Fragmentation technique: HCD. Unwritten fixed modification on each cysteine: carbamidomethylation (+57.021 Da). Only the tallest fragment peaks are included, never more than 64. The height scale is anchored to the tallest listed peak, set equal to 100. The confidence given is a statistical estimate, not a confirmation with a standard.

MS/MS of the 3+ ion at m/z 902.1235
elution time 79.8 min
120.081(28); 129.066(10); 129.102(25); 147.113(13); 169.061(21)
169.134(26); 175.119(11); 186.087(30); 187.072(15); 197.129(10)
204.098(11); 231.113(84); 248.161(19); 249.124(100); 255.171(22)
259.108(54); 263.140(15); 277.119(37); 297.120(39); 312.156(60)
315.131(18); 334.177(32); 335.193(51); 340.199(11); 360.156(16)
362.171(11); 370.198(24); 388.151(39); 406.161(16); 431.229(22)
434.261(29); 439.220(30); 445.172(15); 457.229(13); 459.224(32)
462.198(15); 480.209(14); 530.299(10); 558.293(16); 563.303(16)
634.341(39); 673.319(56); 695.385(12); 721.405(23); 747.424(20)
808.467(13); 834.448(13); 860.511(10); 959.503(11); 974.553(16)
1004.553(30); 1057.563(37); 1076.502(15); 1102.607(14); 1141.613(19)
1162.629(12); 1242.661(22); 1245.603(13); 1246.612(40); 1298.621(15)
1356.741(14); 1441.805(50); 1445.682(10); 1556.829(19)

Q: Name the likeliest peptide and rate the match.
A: EFEGQPVDFVDPNKQNLIAEVSTK, 0.99

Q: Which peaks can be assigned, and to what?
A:
- 249.124: a2
- 312.156: internal-PVD
- 673.319: internal-PVDFVD
- 259.108: b2-18
- 335.193: y3
- 1441.805: y13
- 634.341: y6
- 297.120: internal-EGQ-18
- 388.151: b3-18
- 277.119: b2
- 1057.563: y19(2+)
- 459.224: internal-PVDF
- 186.087: internal-GQ
- 434.261: y4
- 120.081: imm. F
- 169.134: internal-PV-28
- 129.102: y1-18
- 721.405: y13(2+)
- 169.061: internal-EG-18
- 747.424: y7
- 1556.829: y14
- 248.161: y2
- 315.131: internal-EGQ
- 563.303: y5
- 974.553: y9
- 406.161: b3
- 558.293: internal-PVDFV
- 187.072: internal-EG
- 445.172: b4-18
- 462.198: internal-FEGQ
- 1102.607: y10
- 147.113: y1
- 695.385: internal-PNKQNL
- 362.171: internal-VDF
- 340.199: internal-PNK
- 959.503: y17(2+)
- 860.511: y8
- 197.129: internal-PV

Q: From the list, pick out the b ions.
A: b2 and b3.